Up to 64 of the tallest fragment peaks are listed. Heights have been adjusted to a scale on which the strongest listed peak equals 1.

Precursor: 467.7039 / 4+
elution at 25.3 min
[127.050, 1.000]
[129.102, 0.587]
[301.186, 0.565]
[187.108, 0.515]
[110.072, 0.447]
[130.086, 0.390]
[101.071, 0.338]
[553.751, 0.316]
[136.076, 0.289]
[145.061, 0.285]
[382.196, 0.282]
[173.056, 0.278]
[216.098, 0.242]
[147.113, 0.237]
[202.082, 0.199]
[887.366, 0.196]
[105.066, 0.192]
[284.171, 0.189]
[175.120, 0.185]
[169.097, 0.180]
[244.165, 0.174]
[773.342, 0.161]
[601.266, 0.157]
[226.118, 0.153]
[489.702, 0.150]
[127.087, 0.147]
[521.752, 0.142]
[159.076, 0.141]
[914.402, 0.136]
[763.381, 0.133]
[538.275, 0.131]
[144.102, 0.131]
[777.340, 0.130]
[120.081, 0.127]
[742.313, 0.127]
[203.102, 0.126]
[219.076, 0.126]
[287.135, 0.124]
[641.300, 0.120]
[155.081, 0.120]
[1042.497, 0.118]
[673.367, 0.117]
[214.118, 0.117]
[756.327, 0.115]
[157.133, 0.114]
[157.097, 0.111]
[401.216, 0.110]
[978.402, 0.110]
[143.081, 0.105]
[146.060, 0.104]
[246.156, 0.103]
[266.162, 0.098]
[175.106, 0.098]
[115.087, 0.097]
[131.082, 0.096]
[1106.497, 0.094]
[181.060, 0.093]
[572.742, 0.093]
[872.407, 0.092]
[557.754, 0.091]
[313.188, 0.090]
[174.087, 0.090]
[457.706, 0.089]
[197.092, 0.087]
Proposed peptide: GDVNSAW[Dioxidation]KHDM[Oxidation]YDGPK - 35%
Observed mass: 1866.786 Da
Explained peaks: 110.07 imm H | 129.10 y1-H2O | 130.09 y1-NH3 | 136.08 imm Y | 145.06 a2 | 147.11 y1 | 173.06 b2 | 244.17 y2 | 301.19 y3 | 457.71 y8-CH4SO++ | 489.70 y8++ | 521.75 y9-CH4SO++ | 553.75 y9++ | 777.34 y7-CH4SO | 914.40 y8-CH4SO | 978.40 y8 | 1042.50 y9-CH4SO | 1106.50 y9

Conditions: The sample was sourced from Drosophila melanogaster. Protein cleavage by trypsin. The spectra come from Q Exactive, and fragmentation was by HCD.